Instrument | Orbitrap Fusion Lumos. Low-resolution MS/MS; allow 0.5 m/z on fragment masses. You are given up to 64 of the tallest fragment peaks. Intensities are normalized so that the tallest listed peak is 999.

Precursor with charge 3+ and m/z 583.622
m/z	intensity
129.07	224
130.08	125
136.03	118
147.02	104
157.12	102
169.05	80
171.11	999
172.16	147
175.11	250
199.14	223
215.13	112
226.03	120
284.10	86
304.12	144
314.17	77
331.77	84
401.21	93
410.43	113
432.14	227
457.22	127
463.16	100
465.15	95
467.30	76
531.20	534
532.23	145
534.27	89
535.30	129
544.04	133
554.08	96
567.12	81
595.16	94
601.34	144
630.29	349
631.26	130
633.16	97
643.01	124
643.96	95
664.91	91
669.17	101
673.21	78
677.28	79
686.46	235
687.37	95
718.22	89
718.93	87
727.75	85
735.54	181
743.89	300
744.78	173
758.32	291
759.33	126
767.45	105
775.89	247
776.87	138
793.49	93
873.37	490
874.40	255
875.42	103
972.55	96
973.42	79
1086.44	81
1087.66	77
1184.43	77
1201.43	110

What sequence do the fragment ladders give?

The precursor at m/z 583.622 with charge 3+ has a neutral mass of 1747.844 Da.

y ladder from the C-terminus, baseline water + proton = 19.018:
y1 175.11: +156.09 = R
y2 304.12: +129.01 = E
y3 432.14: +128.02 = K/Q
y4 531.20: +99.06 = V
y5 630.29: +99.09 = V
y6 758.32: +128.03 = K/Q
y7 873.37: +115.05 = D
y8 972.55: +99.18 = V
y9 1086.44: +113.89 = N
From the end of the y ladder to the whole peptide (MH+): 662.41 = a gap, left open

Stepping through the b ions from the N-terminus, beginning from a proton (1.007):
b2 199.14: +198.13 = a gap that may be P + T, or V + V (this step gives no order)
b3 314.17: +115.03 = D

b 314.17 plus y 1086.44 differs from the neutral mass plus two protons by 349.25 = a gap that may be W + Y (this step gives no order)

What the steps support is (198.13 Da)D(349.25 Da)NVD(K/Q)VV(K/Q)ER; they leave the rest open.

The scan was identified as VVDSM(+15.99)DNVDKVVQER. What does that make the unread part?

198.13 Da is VV, whose residues add up to 198.137.
349.25 Da is SM(+15.99)D, whose residues add up to 349.094.
The whole peptide comes to 1747.841 Da, against 1747.844 measured.

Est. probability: 0.99
Matched peaks: 171.11 [a2], 175.11 [y1], 199.14 [b2], 304.12 [y2], 314.17 [b3], 401.21 [b4 or y10^3], 432.14 [y3], 531.20 [y4], 532.23 [y4 isotope], 544.04 [y9^2], 630.29 [y5], 631.26 [y5 isotope], 718.22 [y12^2], 758.32 [y6], 759.33 [y6 isotope], 775.89 [y13^2], 873.37 [y7], 874.40 [y7 isotope], 972.55 [y8], 1086.44 [y9], 1184.43 [y10-NH3], 1201.43 [y10 or b11-NH3]